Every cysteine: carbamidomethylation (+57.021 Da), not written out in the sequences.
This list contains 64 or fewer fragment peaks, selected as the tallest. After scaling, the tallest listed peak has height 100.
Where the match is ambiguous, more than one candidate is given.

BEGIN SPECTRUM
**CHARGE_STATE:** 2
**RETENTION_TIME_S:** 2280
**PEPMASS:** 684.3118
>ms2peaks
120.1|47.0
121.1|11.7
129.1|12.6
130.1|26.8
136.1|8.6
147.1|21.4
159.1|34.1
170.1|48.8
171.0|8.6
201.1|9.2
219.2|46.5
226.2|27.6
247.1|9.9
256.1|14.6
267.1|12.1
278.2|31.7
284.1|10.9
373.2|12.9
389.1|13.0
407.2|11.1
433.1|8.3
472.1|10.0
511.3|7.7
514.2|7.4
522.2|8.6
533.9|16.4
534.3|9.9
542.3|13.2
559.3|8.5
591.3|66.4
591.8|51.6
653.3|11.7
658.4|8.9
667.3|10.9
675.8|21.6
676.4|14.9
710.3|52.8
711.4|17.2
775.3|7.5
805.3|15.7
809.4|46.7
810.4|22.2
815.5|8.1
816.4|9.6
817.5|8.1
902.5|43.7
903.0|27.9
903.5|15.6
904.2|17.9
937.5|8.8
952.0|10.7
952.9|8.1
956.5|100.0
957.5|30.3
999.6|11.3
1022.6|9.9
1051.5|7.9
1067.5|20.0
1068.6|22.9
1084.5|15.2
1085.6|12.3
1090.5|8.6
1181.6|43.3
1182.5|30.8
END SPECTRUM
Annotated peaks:
147.1 → y1+ +K
278.2 → y2+ +M
407.2 → y3+ +E
522.2 → y4+ +D
653.3 → y5+ +M
710.3 → y6+ +G
809.4 → y7+ +V
956.5 → y8+ +F
1084.5 → y9+ +Q
1181.6 → y10+ +P
591.3 → y10++
284.1 → b2+ +WP
559.3 → b4+ +QF
658.4 → b5+ +V
1090.5 → b9+
129.1 → y1-H2O+
130.1 → y1-NH3+
1067.5 → y9-NH3+
542.3 → b4-NH3+
256.1 → a2+
120.1 → imm(F)
711.4 → y6+ 13C
810.4 → y7+ 13C
957.5 → y8+ 13C
1085.6 → y9+ 13C
1182.5 → y10+ 13C
Putative peptide: WPQFVGMDEMK (prob. 99%)
Formula: C62H90N14O17S2 | Monoisotopic mass: 1366.6050 Da | Error: +3.0 ppm | Explained intensity: 52% | Backbone bonds with an ion: 10 of 10 | Protein: Lysine 2,3-aminomutase related protein (Nmar_1772, A9A3W8) | Neutral mass: 1366.609 Da

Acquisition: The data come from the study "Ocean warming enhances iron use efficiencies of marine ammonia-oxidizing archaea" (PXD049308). The sample is from Nitrosopumilus maritimus SCM1. Sample conditions: strain: SCM1; material: whole cells; medium: trace metal clean medium with 1 mM ammonia. Protease: trypsin. Acquisition instrument: Orbitrap Fusion. The fragment scans are low resolution (about ±0.5 m/z).